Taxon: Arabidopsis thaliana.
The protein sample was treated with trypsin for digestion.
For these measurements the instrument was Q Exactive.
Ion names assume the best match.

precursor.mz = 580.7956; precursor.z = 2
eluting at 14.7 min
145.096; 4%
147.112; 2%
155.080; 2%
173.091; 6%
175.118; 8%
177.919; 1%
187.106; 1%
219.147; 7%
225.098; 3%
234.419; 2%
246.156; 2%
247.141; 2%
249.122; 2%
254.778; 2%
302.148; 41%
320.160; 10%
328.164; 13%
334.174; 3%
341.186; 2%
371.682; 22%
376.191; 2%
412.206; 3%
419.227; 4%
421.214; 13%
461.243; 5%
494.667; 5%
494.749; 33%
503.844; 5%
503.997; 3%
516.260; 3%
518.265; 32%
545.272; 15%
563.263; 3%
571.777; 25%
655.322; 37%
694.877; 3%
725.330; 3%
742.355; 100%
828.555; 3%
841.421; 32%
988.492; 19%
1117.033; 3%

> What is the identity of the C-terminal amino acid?
Arginine (R).

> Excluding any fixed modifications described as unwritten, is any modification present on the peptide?
None.

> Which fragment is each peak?
- 175.118: y1 +R
- 246.156: y2 +A
- 461.243: y4 +NT
- 518.265: y5 +G
- 655.322: y6 +H
- 328.164: y6++
- 742.355: y7 +S
- 371.682: y7++
- 841.421: y8 +V
- 421.214: y8++
- 988.492: y9 +F
- 494.749: y9++
- 545.272: y10++ +T
- 173.091: b2 +AT
- 320.160: b3 +F
- 419.227: b4 +V
- 725.330: y7-NH3
- 412.206: y8-H2O++
- 155.080: b2-H2O
- 302.148: b3-H2O
- 145.096: a2
- 187.106: int VS
- 219.147: int FV-CO
- 225.098: int SH
- 247.141: int FV
- 249.122: int TF
- 334.174: int FVS

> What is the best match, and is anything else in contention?
ATFVSHGNTAR (99%)